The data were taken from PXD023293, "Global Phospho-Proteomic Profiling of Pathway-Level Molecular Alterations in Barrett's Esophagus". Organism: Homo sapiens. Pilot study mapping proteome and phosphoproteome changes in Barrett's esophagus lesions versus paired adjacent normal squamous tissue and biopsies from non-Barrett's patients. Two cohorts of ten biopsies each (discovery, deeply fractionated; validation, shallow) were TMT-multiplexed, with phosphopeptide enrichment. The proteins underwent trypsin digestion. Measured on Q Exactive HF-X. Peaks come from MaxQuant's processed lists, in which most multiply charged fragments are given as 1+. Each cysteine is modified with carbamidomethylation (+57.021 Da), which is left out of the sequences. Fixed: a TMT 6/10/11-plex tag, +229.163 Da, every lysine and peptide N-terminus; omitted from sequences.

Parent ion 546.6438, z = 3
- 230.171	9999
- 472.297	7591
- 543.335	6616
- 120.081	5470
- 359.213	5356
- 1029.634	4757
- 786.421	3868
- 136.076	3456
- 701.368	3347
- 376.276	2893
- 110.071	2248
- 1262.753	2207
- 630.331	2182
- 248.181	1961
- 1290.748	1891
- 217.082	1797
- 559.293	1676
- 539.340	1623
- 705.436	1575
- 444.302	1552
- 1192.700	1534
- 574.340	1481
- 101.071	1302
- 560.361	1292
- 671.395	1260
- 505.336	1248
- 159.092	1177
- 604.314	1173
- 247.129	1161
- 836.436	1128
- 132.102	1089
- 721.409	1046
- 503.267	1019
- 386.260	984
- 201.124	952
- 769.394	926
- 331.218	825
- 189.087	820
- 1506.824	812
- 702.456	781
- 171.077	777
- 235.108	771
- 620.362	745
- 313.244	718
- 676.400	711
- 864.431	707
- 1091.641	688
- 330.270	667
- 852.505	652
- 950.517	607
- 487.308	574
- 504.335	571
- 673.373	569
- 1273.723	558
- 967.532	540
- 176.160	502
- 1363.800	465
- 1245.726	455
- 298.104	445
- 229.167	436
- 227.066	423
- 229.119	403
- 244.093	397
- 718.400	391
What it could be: {"EIAQDFKTDL": "99%"}
Monoisotopic mass: 1636.9078 Da | Mass error: +1.1 ppm | Bonds covered: 9 of 9 | Order taken from the database: none
Explained peaks:
m/z 132.102: y1 +L
m/z 247.129: y2 +D
m/z 705.436: y4 +KT
m/z 852.505: y5 +F
m/z 967.532: y6 +D
m/z 359.213: b1 +E
m/z 472.297: b2 +I
m/z 543.335: b3 +A
m/z 671.395: b4 +Q
m/z 786.421: b5 +D
m/z 1290.748: b7 +FK
m/z 1506.824: b9 +TD
m/z 229.119: y2-H2O
m/z 769.394: b5-NH3
m/z 1273.723: b7-NH3
m/z 331.218: a1
m/z 444.302: a2
m/z 1262.753: a7
m/z 574.340: int KTD
m/z 620.362: int DFK
m/z 721.409: int DFKT
m/z 101.071: imm. Q
m/z 120.081: imm. F
m/z 230.171: whole tag